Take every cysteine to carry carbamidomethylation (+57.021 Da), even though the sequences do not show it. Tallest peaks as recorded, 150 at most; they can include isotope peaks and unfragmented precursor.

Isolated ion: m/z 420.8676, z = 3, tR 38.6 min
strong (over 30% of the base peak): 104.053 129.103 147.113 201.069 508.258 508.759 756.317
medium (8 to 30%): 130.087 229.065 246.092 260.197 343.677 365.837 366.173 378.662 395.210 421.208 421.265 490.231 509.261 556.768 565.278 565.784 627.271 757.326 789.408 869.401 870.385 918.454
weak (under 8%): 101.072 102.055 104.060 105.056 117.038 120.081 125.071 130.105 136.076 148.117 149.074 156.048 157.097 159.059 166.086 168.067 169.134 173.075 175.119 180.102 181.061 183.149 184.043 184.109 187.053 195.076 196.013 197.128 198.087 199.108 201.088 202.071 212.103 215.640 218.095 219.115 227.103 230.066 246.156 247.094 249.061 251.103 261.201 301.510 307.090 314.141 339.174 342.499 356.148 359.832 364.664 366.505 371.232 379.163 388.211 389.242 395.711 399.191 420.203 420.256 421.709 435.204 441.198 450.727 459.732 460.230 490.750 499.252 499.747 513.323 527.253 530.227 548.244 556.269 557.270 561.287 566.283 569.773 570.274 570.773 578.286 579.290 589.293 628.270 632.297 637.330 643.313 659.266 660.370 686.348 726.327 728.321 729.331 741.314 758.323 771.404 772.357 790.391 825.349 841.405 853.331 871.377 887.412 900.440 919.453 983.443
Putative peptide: MNPEERDELK - 99%
Chemical formula: C51H85N15O20S
Precursor mass error: -0.5 ppm
Cleavages seen: 8 of 9
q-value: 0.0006
Neutral mass: 1259.581 Da
Residues whose order the peaks leave open: R6-D7
Fragment assignments:
m/z 102.06: Imm-E
m/z 104.05: Imm-M
m/z 105.06: Imm-M iso1
m/z 129.10: y1-H2O
m/z 130.09: y1-NH3
m/z 130.11: y1-H2O iso1
m/z 147.11: y1
m/z 148.12: y1 iso1
m/z 184.11: internal NP-CO
m/z 199.11: internal PE-CO
m/z 212.10: internal NP
m/z 218.10: a2
m/z 227.10: internal PE
m/z 229.07: b2-NH3
m/z 230.07: b2-NH3 iso1
m/z 246.09: b2
m/z 247.09: b2 iso1
m/z 260.20: y2
m/z 261.20: y2 iso1
m/z 339.17: y8+++
m/z 356.15: internal PEE
m/z 371.23: y3-H2O
m/z 389.24: y3
m/z 395.21: y6++
m/z 395.71: y6++ iso1
m/z 450.73: y7-H2O++
m/z 459.73: y7++
m/z 460.23: y7++ iso1
m/z 499.25: y8-H2O++
m/z 499.75: y8-NH3++
m/z 508.26: y8++
m/z 508.76: y8++ iso1
m/z 509.26: y8++ iso2
m/z 556.27: y9-H2O++
m/z 556.77: y9-NH3++
m/z 557.27: y9-NH3++ iso1
m/z 565.28: y9++
m/z 565.78: y9++ iso1
m/z 566.28: y9++ iso2
m/z 627.27: internal PEERD
m/z 628.27: internal PEERD iso1
m/z 660.37: y5
m/z 756.32: internal PEERDE
m/z 757.33: internal PEERDE iso1
m/z 758.32: internal PEERDE iso2
m/z 771.40: y6-H2O
m/z 789.41: y6
m/z 900.44: y7-H2O
m/z 918.45: y7
m/z 919.45: y7 iso1

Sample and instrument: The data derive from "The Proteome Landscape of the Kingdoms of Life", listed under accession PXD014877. The peptides result from digestion with trypsin. The fragmentation method was HCD, and the measurements were made on Q Exactive.